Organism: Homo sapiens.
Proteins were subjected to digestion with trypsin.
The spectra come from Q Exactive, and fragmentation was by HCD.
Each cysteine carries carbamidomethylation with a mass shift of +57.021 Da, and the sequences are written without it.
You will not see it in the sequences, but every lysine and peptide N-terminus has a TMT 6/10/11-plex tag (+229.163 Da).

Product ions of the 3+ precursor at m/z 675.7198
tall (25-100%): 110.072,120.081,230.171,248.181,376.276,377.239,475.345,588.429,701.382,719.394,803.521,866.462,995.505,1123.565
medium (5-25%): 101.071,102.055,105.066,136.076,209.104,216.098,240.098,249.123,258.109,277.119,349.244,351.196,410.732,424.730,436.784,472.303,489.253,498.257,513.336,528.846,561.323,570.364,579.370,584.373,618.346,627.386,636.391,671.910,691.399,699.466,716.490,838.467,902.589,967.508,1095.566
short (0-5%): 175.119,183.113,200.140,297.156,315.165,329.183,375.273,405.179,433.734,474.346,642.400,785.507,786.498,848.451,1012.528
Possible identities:
* FPSGTFEQVSQLVK (prob. 99%)
Explained intensity: 76%
Bond coverage: 12 of 13
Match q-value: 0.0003
From protein: Vitamin D-binding protein (GC, P02774)
Species: Homo sapiens
Neutral mass: 2024.138 Da
Order taken from the database: P2-S3
What each peak is: {"101.071": "imm. Q", "102.055": "imm. E", "120.081": "imm. F", "216.098": "int SQ", "230.171": "whole tag", "240.098": "int EQ-H2O", "249.123": "int TF", "258.109": "int EQ", "277.119": "int FE", "297.156": "int QVS-H2O", "315.165": "int QVS", "329.183": "int SQL", "349.244": "a1", "376.276": "y1", "377.239": "b1", "405.179": "int FEQ", "475.345": "y2", "561.323": "b3", "588.429": "y3", "618.346": "b4", "691.399": "a5", "699.466": "y4-NH3", "701.382": "b5-H2O", "716.490": "y4", "719.394": "b5", "785.507": "y5-H2O", "786.498": "y5-NH3", "803.521": "y5", "838.467": "a6", "848.451": "b6-H2O", "866.462": "b6", "902.589": "y6", "967.508": "a7", "995.505": "b7", "1095.566": "a8", "1123.565": "b8"}